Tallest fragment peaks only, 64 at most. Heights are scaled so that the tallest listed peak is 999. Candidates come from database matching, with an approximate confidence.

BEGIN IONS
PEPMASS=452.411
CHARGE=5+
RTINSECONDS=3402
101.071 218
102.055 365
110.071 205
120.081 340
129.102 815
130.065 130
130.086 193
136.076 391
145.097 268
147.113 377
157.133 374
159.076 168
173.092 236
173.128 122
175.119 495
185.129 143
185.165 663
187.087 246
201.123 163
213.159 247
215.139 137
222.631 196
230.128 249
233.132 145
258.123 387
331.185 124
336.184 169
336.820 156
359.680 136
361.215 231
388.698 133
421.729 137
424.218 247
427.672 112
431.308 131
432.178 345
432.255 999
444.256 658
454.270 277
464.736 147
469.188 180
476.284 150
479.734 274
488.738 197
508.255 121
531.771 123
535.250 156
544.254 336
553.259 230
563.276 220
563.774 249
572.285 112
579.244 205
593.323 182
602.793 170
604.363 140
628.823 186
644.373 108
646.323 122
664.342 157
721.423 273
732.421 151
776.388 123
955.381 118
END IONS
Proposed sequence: YREEEM[+15.9949]TVVEEADDDKKR - 99%
PTMs: oxidation on M6 | Elemental formula: C92H148N26O38S | Theoretical neutral mass: 2257.0169 Da | Matched intensity: 23% | Cleavages seen: 10 of 17 | Source protein: Beta-catenin-like protein 1 (CTNNBL1, Q8WYA6) | Protein positions: 41-58 | Organism: Homo sapiens | Residues whose order the peaks leave open: Y1-M6
What each peak is: 102.055 is immonium E, 136.076 is immonium Y, 175.119 is y1, 331.185 is y5²⁺, 388.698 is y6²⁺, 424.218 is y7²⁺, 427.672 is b6²⁺, 431.308 is y3, 469.188 is b7-H2O²⁺, 479.734 is y8-H2O²⁺, 488.738 is y8²⁺, 544.254 is y9-H2O²⁺, 553.259 is y9²⁺, 602.793 is y10²⁺, 776.388 is y6, 955.381 is b7

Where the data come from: The analysed material came from Homo sapiens. Sample conditions: strain: primary erythroid progenitor (CFU-E) cells; material: whole cell lysate; clinical group: healthy donor; treatment: unstimulated, growth factor deprived; method: label-free LC-MS/MS, Q Exactive. Cleavage enzyme: trypsin. Peptides were fragmented with HCD.